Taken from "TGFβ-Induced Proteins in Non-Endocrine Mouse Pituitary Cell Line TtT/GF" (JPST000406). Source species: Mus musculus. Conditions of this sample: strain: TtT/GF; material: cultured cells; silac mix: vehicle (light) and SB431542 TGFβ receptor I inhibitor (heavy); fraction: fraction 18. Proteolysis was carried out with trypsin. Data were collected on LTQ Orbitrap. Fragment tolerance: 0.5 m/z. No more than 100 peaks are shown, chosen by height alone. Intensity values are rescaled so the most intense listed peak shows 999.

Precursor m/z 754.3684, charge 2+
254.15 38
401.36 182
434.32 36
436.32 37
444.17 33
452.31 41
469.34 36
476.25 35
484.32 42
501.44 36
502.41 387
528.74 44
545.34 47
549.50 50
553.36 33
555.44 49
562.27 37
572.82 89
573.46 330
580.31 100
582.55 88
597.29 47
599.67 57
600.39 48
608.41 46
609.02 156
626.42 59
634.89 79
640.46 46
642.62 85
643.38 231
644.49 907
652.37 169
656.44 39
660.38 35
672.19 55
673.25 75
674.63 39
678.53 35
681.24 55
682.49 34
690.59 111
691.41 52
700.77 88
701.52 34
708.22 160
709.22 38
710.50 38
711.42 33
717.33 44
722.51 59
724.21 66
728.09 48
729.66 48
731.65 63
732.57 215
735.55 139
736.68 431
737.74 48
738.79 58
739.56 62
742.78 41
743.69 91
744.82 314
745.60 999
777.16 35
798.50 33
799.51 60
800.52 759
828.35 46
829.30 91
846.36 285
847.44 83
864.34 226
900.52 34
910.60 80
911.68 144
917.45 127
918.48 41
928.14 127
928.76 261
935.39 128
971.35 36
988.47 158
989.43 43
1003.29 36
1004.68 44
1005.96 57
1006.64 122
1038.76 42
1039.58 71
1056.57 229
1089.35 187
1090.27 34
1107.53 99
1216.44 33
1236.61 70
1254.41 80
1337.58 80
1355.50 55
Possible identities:
- FGSC[Carbamidomethyl]QQGVAATFTK[Label:13C(6)] (confidence 99%)
Mods: carbamidomethylation on C4 and a heavy SILAC label on K14
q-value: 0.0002
Protein: Integrin alpha-6 (Itga6, Q61739)
Position in protein: 185-198
Order taken from the database: F1-G2, T13-K14
Ion assignments: 254.15 [y2], 401.36 [y3], 502.41 [y4], 573.46 [y5], 644.49 [y6], 743.69 [y7], 800.52 [y8], 928.76 [y9], 1056.57 [y10], 609.02 [y11^2], 652.37 [y12^2], 452.31 [b4], 580.31 [b5], 708.22 [b6], 864.34 [b8], 935.39 [b9], 1006.64 [b10], 1107.53 [b11], 1254.41 [b12], 484.32 [y4-H2O], 555.44 [y5-H2O], 626.42 [y6-H2O], 910.60 [y9-H2O], 1038.76 [y10-H2O], 1039.58 [y10-NH3], 434.32 [b4-H2O], 562.27 [b5-H2O], 846.36 [b8-H2O], 917.45 [b9-H2O], 988.47 [b10-H2O], 1236.61 [b12-H2O], 1337.58 [b13-H2O], 745.60 [precursor-H2O^2], 709.22 [b6 iso1]